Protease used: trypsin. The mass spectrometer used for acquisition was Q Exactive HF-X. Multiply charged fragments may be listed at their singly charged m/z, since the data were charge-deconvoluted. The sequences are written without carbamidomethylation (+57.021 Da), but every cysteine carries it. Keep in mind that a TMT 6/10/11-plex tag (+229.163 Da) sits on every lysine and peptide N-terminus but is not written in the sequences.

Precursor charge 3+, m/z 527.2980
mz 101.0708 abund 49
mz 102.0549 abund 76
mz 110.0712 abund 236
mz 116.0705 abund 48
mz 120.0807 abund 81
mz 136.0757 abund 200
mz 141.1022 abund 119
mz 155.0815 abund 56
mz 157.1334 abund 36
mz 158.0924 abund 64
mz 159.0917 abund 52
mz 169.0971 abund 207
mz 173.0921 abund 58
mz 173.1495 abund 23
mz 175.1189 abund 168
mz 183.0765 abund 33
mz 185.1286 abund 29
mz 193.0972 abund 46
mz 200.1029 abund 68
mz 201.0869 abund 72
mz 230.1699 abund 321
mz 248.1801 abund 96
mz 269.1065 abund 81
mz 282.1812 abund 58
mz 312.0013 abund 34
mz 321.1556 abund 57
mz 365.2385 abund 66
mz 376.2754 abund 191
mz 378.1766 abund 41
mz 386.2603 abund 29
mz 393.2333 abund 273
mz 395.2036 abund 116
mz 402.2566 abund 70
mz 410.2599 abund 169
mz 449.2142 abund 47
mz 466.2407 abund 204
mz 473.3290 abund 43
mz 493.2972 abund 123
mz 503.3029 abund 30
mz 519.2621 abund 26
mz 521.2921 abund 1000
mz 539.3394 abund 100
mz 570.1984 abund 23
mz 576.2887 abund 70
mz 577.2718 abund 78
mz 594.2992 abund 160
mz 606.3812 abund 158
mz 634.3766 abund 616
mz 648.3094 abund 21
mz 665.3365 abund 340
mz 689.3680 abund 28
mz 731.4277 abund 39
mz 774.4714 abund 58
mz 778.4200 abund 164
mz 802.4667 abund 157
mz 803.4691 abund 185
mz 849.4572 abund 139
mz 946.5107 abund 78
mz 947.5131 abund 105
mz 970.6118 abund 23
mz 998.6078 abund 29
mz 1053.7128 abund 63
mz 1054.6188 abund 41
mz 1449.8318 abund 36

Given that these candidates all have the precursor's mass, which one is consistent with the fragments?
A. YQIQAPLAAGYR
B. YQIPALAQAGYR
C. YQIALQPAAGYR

(B)

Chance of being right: 0.99
Ion assignments: 101.0708 Q immonium, 136.0757 Y immonium, 141.1022 PA-CO internal, 157.1334 AL-CO internal, 158.0924 y1-NH3, 169.0971 PA internal, 175.1189 y1, 185.1286 AL internal, 200.1029 AQ internal, 230.1699 intact tag, 282.1812 IPA internal, 321.1556 y2-NH3, 365.2385 a1, 378.1766 y3-NH3, 393.2333 b1, 395.2036 y3, 449.2142 y4-NH3, 466.2407 y4, 493.2972 a2, 521.2921 b2, 577.2718 y5-NH3, 594.2992 y5, 606.3812 a3, 634.3766 b3, 648.3094 y6-NH3, 665.3365 y6, 731.4277 b4, 774.4714 a5, 778.4200 y7, 802.4667 b5, 849.4572 y8, 946.5107 y9